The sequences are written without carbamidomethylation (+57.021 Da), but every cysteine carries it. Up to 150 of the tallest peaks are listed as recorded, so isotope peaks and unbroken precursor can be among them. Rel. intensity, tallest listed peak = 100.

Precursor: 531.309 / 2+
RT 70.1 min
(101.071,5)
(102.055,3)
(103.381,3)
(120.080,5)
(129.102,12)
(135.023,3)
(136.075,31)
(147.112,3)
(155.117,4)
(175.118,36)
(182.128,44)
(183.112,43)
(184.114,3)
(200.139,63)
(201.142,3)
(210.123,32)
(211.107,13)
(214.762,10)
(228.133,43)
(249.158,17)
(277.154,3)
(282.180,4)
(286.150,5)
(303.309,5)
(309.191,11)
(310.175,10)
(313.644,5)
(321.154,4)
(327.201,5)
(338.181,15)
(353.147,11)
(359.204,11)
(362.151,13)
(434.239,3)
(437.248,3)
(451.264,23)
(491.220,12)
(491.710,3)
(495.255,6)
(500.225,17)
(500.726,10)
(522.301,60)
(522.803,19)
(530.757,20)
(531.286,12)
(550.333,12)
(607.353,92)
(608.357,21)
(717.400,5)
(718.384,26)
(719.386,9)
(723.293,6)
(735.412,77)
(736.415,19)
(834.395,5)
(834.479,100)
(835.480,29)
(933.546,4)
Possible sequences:
1. QVVQGVLYR (99%)
Chemical formula: C48H80N14O13; Theoretical neutral mass: 1060.6029 Da; Intensity explained: 74%; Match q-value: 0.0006; Organism: Stylophora pistillata; Order taken from the database: none
Fragment assignments: {"101.071": "a1", "136.075": "immonium Y", "175.118": "y1", "200.139": "a2", "201.142": "a2 iso1", "210.123": "b2-18", "211.107": "b2-17", "228.133": "b2", "249.158": "int. LY-28", "277.154": "int. LY", "309.191": "b3-18", "310.175": "b3-17", "321.154": "y2-17", "327.201": "b3", "338.181": "y2", "434.239": "y3-17", "437.248": "b4-18", "451.264": "y3", "495.255": "b5-17", "522.301": "precursor-18^2", "522.803": "precursor-18^2 iso1", "550.333": "y4", "607.353": "y5", "608.357": "y5 iso1", "718.384": "y6-17", "719.386": "y6-17 iso1", "735.412": "y6", "736.415": "y6 iso1", "834.479": "y7", "835.480": "y7 iso1", "933.546": "y8"}

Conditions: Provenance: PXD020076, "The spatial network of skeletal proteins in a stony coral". Sample: Stylophora pistillata. Enzymatic digestion was performed using trypsin. MS used: Q Exactive HF.